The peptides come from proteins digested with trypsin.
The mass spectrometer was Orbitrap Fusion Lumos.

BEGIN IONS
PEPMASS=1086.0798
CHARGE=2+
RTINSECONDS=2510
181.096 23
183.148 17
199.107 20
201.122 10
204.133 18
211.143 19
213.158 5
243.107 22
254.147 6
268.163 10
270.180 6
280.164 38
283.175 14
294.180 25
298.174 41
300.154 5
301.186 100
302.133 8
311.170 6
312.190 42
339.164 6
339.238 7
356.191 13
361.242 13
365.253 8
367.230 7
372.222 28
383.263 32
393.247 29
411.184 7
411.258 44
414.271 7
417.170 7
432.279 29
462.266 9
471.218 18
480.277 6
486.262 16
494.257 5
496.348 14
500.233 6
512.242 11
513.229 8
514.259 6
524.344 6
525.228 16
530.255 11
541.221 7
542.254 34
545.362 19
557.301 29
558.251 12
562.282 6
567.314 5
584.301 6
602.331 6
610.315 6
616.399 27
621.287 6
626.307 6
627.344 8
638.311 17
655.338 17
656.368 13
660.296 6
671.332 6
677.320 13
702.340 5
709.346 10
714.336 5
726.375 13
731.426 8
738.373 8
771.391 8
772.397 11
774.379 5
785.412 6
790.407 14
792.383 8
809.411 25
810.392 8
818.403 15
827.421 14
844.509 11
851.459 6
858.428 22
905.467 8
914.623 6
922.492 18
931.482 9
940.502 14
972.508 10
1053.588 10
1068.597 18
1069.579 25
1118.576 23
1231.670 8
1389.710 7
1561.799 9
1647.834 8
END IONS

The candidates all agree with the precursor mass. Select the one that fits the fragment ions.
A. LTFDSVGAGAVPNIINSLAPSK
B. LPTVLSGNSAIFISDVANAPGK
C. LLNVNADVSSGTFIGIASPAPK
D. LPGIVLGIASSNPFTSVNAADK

B = LPTVLSGNSAIFISDVANAPGK. In terms of matched b and y ions, the counts are 0 for A, 17 for B, 0 for C and 2 for D.

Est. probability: 0.99
Ion assignments: y2 at 204.133, y3 at 301.186, y4 at 372.222, y5 at 486.262, y6 at 557.301, y7 at 656.368, y8 at 771.391, y9 at 858.428, y11 at 1118.576, y12 at 1231.670, y17 at 1647.834, b2 at 211.143, b3 at 312.190, b4 at 411.258, b5 at 524.344, b10 at 940.502, b11 at 1053.588, y3-H2O at 283.175, y20-NH3 2+ at 972.508, b3-H2O at 294.180, b4-H2O at 393.247, b9-H2O at 851.459, b10-H2O at 922.492, a2 at 183.148, a4 at 383.263, a5 at 496.348, PTV-H2O internal at 280.164, PTV internal at 298.174, SDV internal at 302.133, VANA internal at 356.191